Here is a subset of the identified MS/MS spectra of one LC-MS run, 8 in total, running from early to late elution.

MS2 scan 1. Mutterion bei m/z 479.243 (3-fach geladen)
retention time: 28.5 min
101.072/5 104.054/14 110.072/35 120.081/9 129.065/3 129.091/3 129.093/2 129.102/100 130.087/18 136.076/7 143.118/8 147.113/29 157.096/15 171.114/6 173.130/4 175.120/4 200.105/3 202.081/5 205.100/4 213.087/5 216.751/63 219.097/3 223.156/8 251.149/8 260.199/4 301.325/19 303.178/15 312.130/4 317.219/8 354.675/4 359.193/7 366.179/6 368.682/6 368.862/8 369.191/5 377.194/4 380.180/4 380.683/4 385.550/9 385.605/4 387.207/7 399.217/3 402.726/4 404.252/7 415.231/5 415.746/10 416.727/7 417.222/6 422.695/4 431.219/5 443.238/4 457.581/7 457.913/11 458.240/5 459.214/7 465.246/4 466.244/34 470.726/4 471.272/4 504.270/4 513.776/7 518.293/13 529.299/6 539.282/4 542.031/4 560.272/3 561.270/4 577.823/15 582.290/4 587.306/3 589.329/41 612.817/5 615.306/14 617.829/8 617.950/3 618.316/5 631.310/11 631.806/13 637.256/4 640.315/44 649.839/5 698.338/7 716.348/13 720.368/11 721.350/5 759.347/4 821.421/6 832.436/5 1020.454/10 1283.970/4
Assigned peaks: y1 +K = 147.113, y2 +I = 260.199, y3 +G = 317.219, y4 +S = 404.252, y5 +N = 518.293, y6 +A = 589.329, y7 +M = 720.368, y8 +T = 821.421, y12++ = 640.315, b2 +GV = 157.096, b6 = 615.306, b7 +T = 716.348, y1-NH3 = 130.087, y9-H2O++ = 466.244, y12-H2O++ = 631.310, y12-NH3++ = 631.806, b7-H2O = 698.338, a2 = 129.102, a6 = 587.306, internal-GI-CO = 143.118, internal-GI = 171.114, internal-AQ = 200.105, internal-NS = 202.081, internal-CRAQ = 459.214, imm(Q) = 101.072, imm(M) = 104.054
Possible peptides:
- GVCRAQTMANSGIK (99%)
Bonds covered: 9 of 13
Neutral mass: 1434.707 Da
Residues whose order the peaks leave open: G1-V2, C3-Q6

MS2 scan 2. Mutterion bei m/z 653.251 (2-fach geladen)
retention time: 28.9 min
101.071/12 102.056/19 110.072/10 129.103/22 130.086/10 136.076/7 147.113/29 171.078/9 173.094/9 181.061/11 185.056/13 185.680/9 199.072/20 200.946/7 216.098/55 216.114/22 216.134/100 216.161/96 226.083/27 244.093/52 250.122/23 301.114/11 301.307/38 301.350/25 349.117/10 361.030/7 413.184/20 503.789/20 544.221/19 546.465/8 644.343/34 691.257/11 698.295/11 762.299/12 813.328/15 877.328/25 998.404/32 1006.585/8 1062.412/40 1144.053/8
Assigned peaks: y1 +K = 147.113, y2 +C = 250.122, y3 +Y = 413.184, y4 +M = 544.221, y5 +M[+15.9949] = 691.257, y6 +A = 762.299, y7 +D = 877.328, y9 +GQ = 1062.412, b2 +NE = 244.093, b3 +G = 301.114, y1-H2O = 129.103, y1-NH3 = 130.086, y6-CH4SO = 698.295, y7-CH4SO = 813.328, y9-CH4SO = 998.404, b2-H2O = 226.083, a2 = 216.098, imm(Q) = 101.071, imm(E) = 102.056, imm(Y) = 136.076
Possible peptides:
- NEGQDAM[+15.9949]MYCK (90%)
- NEGQDAMM[+15.9949]YCK (10%)
The site of the modification is ambiguous.
Bonds covered: 9 of 10
Neutral mass: 1304.487 Da
Residues whose order the peaks leave open: N1-E2

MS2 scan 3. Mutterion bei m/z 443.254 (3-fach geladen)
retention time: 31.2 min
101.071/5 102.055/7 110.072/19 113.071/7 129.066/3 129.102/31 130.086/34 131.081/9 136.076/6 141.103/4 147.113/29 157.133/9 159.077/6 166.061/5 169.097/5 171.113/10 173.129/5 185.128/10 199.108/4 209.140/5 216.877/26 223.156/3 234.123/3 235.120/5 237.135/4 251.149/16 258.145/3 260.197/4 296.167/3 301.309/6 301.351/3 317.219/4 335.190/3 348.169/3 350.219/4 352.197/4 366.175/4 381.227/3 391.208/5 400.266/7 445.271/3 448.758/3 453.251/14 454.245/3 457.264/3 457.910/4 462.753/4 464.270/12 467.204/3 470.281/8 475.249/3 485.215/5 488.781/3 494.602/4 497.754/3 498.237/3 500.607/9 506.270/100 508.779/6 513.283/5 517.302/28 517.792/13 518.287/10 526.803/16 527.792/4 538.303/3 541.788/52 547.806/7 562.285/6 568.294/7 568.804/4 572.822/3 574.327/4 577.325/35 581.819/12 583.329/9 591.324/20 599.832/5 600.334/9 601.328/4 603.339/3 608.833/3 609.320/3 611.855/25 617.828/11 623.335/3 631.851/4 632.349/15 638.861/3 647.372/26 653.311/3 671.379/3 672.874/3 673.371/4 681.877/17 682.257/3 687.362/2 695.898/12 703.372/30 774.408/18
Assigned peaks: y1 +K = 147.113, y3 +AV = 317.219, b2 +GA = 129.066, b5 +LRD = 513.283, b6++ +R = 335.190, b8++ +LN = 448.758, b9++ +D = 506.270, b10++ +A = 541.788, b11++ +V = 591.324, y1-H2O = 129.102, y1-NH3 = 130.086, b4-NH3 = 381.227, b9-NH3++ = 497.754, a2 = 101.071
Possible peptides:
- GALRDRLNDAVK (99%)
Bonds covered: 7 of 11
Neutral mass: 1326.740 Da
Residues whose order the peaks leave open: G1-A2, L3-D5, L7-N8

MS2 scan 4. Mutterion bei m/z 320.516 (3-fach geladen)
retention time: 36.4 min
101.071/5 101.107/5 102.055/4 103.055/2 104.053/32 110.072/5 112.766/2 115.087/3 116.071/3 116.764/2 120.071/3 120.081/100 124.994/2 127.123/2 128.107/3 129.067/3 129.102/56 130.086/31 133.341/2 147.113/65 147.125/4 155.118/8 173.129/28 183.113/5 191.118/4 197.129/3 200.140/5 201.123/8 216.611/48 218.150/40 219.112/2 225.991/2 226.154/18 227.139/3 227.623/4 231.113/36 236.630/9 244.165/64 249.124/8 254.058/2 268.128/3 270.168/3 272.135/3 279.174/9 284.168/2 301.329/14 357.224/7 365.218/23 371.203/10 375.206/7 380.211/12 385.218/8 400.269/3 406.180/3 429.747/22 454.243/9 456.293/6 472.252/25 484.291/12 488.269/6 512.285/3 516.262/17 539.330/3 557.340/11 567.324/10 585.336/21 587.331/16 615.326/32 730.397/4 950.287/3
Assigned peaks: y1 +K = 147.113, y2 +P = 244.165, y3 +M = 375.206, y6++ +RDL = 380.211, y7++ +V = 429.747, b2 +TV = 201.123, b3 +R = 357.224, b4 +D = 472.252, b4++ = 236.630, b5 +L = 585.336, y1-H2O = 129.102, y1-NH3 = 130.086, y2-H2O = 226.154, y2-NH3 = 227.139, b2-H2O = 183.113, b4-H2O = 454.243, b4-H2O++ = 227.623, b5-H2O = 567.324, b5-H2O++ = 284.168, a2 = 173.129, a5 = 557.340, internal-VRD = 371.203, internal-RDL = 385.218, internal-VRDL = 484.291, internal-RDLM = 516.262, imm(K) = 101.107, imm(M) = 104.053
Possible peptides:
- TVRDLMPK (95%)
Bonds covered: 7 of 7
Neutral mass: 958.526 Da
Residues whose order the peaks leave open: none

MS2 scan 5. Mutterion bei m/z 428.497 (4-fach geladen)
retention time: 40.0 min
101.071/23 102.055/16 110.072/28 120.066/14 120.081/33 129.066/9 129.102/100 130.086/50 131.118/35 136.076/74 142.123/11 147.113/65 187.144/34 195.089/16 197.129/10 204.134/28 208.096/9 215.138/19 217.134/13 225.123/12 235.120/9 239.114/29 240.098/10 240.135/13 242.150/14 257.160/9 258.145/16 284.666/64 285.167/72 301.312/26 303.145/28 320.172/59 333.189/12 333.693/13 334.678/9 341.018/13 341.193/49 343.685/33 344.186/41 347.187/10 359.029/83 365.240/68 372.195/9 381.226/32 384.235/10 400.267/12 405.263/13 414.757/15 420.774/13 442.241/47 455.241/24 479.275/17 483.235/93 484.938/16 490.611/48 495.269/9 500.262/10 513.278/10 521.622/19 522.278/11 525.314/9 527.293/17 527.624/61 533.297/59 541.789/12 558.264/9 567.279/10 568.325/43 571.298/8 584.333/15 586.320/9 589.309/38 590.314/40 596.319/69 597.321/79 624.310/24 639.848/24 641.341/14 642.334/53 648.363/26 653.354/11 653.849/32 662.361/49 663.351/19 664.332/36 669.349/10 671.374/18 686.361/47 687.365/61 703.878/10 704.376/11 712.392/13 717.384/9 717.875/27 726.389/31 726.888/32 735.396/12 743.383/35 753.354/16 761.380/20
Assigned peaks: y1 +K = 147.113, y7++ = 414.757, y8++ +E = 479.275, y12+++ = 490.611, y13+++ +Q = 533.297, b2 +LQ = 242.150, b11++ = 662.361, y1-H2O = 129.102, y1-NH3 = 130.086, y2-H2O = 257.160, y2-NH3 = 258.145, y10-H2O++ = 584.333, b2-NH3 = 225.123, b11-H2O++ = 653.354, b11-NH3++ = 653.849, imm(Q) = 101.071, imm(E) = 102.055
Possible peptides:
- LQQRIDELNRGLQK (98%)
Bonds covered: 6 of 13
Neutral mass: 1709.959 Da
Residues whose order the peaks leave open: Q3-D6, L8-G11, L12-Q13
Likely interfering peptide: YRYIPFTHGK [z=3] - y2 = 204.134, b2 = 320.172, y3 = 341.193, y4 = 442.241, b3 = 483.235, y5 = 589.309, b4 = 596.319, y6 = 686.361

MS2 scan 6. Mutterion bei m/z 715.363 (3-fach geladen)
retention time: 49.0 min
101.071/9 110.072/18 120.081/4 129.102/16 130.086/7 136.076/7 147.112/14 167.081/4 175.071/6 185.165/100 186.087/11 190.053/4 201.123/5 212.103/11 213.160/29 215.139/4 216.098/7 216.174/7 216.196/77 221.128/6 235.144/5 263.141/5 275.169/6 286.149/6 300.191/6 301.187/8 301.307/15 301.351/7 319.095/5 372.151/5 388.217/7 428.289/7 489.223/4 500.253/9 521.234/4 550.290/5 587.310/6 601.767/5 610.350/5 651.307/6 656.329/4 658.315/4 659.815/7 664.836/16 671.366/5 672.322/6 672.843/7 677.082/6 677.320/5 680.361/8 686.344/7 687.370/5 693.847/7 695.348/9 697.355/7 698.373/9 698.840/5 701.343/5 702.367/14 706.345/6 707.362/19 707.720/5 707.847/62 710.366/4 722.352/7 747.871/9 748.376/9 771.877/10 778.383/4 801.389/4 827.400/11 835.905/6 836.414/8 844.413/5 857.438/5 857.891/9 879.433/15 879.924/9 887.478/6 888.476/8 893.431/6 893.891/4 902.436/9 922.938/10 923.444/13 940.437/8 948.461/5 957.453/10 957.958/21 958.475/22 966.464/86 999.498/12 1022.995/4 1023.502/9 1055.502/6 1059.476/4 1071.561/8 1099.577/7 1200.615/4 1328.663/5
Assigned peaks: y1 +K = 147.112, y8 = 958.475, y9 +I = 1071.561, y10 +E = 1200.615, y11 +Q = 1328.663, y11++ = 664.836, y12++ +D = 722.352, y13++ +V = 771.877, y14++ +Q = 835.905, y15++ +S = 879.433, y16++ +S = 922.938, y17++ +S = 966.464, y18++ +I = 1022.995, b2 +VI = 213.160, b3 +S = 300.191, b18++ = 999.498, y1-H2O = 129.102, y1-NH3 = 130.086, y2-NH3 = 201.123, y11-NH3++ = 656.329, y14-NH3++ = 827.400, y17-H2O++ = 957.453, y17-NH3++ = 957.958, b10-H2O = 1055.502, a2 = 185.165, internal-SS = 175.071, internal-SQ = 216.098, imm(Q) = 101.071, imm(H) = 110.072, imm(F) = 120.081, y14++ M+1 = 836.414, y16++ M+1 = 923.444, y18++ M+1 = 1023.502
Possible peptides:
- VISSSQVDQEIGFNRHEAK (99%)
Bonds covered: 12 of 18
Neutral mass: 2143.067 Da
Residues whose order the peaks leave open: G12-A18

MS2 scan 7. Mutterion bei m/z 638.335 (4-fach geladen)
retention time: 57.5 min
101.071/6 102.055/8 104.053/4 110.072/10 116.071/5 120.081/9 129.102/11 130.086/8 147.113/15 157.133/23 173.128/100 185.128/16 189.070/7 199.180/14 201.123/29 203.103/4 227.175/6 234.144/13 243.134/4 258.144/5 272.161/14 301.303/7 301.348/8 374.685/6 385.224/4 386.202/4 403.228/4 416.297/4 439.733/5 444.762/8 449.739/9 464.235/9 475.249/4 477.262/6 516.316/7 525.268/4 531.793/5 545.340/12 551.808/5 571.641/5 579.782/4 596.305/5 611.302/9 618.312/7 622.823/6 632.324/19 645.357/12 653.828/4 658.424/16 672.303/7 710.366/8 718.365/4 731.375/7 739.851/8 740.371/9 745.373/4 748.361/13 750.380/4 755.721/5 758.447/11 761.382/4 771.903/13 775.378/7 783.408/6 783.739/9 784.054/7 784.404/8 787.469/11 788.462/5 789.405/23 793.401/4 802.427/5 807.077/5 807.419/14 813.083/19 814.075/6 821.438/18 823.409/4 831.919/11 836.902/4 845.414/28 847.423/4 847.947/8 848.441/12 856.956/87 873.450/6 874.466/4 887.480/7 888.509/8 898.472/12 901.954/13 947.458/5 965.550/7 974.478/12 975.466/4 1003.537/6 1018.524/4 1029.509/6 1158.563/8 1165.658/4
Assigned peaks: y1 +K = 147.113, y3 +RL = 416.297, y4 +E = 545.340, y5 +I = 658.424, y6 +E = 787.469, y7 +T = 888.509, y7++ = 444.762, y8 +D = 1003.537, y18+++ = 755.721, y19+++ +T = 789.405, y20+++ +A = 813.083, b2 +IA = 185.128, b9++ = 531.793, b12++ +LED = 710.366, b14++ +QD = 831.919, y1-H2O = 129.102, y1-NH3 = 130.086, b14-NH3++ = 823.409, a2 = 157.133, imm(Q) = 101.071, imm(E) = 102.055, imm(H) = 110.072
Possible peptides:
- IATNQLRHQLEDQDTEIERLK (99%)
Bonds covered: 12 of 20
Neutral mass: 2549.311 Da
Residues whose order the peaks leave open: N4-Q9, L10-D12, R19-L20
Likely interfering peptide: LLGRQQSDMELEIQQK [z=3] - b2 = 227.175, y3 = 403.228, y4 = 516.316, y5 = 645.357, y7 = 887.480, b8 = 898.472, y8 = 1018.524, b9 = 1029.509

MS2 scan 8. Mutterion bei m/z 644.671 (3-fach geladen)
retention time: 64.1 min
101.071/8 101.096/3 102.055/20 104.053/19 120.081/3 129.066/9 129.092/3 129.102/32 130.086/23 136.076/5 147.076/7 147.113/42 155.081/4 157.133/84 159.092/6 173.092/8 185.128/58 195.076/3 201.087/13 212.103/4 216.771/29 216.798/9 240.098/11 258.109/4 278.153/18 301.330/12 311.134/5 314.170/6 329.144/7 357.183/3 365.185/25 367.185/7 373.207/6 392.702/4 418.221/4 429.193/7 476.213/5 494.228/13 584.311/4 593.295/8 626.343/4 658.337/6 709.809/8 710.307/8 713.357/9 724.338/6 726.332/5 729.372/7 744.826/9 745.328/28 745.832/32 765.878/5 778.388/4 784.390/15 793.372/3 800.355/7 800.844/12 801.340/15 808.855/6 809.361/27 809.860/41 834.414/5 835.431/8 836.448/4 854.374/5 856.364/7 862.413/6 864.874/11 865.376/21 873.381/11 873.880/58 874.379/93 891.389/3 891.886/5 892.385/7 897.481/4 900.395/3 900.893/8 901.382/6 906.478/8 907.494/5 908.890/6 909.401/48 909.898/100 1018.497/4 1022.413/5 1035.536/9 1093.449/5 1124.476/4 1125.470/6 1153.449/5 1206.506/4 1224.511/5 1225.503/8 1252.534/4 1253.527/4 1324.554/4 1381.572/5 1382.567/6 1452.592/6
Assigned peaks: y1 +K = 147.113, y7 = 835.431, y7++ = 418.221, y8 +A = 906.478, y9 +E = 1035.536, b5 = 584.311, b6 +E = 713.357, b6++ = 357.183, b7 +A = 784.390, b7++ = 392.702, b8 +L = 897.481, y1-H2O = 129.102, y1-NH3 = 130.086, y9-NH3 = 1018.497, imm(Q) = 101.071, imm(E) = 102.055
Possible peptides:
- ARDIQEALEACQTRISK (90%)
Bonds covered: 7 of 16
Neutral mass: 1930.991 Da
Residues whose order the peaks leave open: A1-Q5, C11-S16
Likely interfering peptide: LAEQAERYDEMVESMK [z=3] - b2 = 185.128, y2 = 278.153, b3 = 314.170, y3 = 365.185, y4 = 494.228, y5 = 593.295, y6 = 724.338

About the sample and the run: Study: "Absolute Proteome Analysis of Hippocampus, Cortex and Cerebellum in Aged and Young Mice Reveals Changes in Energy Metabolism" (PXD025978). Sample species: Mus musculus. The sample: strain: C57BL/10J; extract: SDS lysate, MED FASP LysC and trypsin digest. Peptides were generated by digestion with trypsin. Acquisition: HCD on Q Exactive HF.